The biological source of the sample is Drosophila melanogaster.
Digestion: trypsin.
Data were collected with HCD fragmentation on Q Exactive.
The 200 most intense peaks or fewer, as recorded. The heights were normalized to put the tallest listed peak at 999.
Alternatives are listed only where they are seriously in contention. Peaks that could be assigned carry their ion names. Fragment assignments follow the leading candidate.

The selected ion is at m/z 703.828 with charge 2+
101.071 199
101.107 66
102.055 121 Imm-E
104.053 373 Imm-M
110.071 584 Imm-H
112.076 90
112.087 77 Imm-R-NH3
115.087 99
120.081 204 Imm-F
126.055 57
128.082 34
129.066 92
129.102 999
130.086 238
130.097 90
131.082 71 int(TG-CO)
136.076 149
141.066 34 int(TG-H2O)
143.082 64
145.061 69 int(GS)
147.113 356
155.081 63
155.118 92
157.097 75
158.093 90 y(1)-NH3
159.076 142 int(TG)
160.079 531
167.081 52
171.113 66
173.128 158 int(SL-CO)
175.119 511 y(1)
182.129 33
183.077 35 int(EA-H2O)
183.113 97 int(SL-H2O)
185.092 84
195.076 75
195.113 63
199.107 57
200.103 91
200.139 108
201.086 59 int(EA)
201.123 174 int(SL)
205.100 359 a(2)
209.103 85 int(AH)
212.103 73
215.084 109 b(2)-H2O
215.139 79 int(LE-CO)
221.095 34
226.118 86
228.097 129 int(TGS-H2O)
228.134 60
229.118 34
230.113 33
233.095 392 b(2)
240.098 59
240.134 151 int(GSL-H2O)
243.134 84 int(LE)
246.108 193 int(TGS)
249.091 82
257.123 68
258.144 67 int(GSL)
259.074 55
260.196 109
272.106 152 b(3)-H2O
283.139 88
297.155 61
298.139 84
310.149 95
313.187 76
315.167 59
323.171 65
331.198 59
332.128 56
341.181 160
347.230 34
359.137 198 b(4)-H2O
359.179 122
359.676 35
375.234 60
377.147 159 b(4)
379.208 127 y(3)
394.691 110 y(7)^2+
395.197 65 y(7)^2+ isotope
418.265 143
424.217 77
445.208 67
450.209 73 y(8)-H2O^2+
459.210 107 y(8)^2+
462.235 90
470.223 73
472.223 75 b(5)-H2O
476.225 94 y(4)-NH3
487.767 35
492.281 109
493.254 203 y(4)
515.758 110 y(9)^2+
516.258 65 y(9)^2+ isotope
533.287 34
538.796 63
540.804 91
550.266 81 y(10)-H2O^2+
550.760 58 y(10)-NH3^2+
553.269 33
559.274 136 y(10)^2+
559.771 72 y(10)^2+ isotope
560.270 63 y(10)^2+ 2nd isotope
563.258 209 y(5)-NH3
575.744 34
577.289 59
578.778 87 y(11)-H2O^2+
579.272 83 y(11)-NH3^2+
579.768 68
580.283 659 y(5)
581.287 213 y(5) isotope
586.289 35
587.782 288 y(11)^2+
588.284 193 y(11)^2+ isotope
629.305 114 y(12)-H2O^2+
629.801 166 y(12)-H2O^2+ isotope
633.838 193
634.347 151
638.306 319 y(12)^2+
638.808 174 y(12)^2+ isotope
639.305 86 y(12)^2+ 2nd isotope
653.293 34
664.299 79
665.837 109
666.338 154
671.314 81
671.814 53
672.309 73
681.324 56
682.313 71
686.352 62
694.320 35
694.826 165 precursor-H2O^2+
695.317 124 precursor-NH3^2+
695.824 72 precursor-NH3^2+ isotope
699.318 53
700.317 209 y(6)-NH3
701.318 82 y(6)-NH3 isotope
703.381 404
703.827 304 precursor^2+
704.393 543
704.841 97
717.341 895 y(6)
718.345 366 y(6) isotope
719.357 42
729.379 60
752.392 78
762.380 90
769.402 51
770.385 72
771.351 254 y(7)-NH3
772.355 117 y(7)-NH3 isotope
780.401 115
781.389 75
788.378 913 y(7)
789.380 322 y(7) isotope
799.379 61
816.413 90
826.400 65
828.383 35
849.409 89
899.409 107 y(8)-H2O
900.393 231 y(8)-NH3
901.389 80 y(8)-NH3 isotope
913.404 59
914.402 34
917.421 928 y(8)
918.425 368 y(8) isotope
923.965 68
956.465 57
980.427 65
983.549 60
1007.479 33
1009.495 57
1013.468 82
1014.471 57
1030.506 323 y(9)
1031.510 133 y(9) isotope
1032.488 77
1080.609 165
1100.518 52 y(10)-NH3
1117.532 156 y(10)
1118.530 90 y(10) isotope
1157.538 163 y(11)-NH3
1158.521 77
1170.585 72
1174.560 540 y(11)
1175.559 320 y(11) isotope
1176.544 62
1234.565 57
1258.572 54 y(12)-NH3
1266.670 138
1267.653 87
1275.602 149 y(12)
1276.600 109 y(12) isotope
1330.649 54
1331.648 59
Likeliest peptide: MTGSLEAHSNGFR
Confidence in the match: 99%
Modifications: none; Matched intensity: 60%; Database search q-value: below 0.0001; Protein match: FACT complex subunit spt16 (dre4, Q8IRG6); Residues: 682-694; Residues whose order the peaks leave open: G11-F12